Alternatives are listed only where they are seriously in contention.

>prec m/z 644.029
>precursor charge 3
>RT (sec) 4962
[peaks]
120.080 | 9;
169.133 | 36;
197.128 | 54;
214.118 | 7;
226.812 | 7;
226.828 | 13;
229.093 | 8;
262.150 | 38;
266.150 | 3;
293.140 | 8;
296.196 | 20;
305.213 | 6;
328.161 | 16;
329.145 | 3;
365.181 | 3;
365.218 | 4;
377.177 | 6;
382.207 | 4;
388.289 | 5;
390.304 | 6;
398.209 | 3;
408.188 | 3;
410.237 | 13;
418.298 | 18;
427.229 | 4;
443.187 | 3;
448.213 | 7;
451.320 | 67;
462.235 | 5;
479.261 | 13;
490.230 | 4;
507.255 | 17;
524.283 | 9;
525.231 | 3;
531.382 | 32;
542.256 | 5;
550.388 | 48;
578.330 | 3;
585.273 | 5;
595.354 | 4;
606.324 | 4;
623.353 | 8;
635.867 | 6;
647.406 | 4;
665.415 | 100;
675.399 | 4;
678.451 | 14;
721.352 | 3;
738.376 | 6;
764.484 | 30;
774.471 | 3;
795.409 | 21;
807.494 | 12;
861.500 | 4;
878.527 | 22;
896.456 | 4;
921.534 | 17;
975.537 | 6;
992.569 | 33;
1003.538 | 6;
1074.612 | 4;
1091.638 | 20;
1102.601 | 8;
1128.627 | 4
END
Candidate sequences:
1. [TMTpro]-ILFENLTPLHAN[Deamidated]SR (99%)
Mods: a TMTpro tag on the N-terminus and deamidation on N12; Calculated mass: 1929.0645 Da; Backbone bonds with an ion: 11 of 13; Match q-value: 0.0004; Observed mass: 1929.065 Da
Peak labels:
imm. F: 120.080
y2: 262.150
y5^2: 293.140
tag ion: 305.213
y3: 377.177
a1: 390.304
y7^2: 398.209
b1: 418.298
y4: 448.213
b2: 531.382
y5: 585.273
b3: 678.451
y7: 795.409
b4: 807.494
y8: 896.456
b5: 921.534

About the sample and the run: Proteins were cut into peptides with trypsin. MS instrument: Orbitrap Fusion Lumos.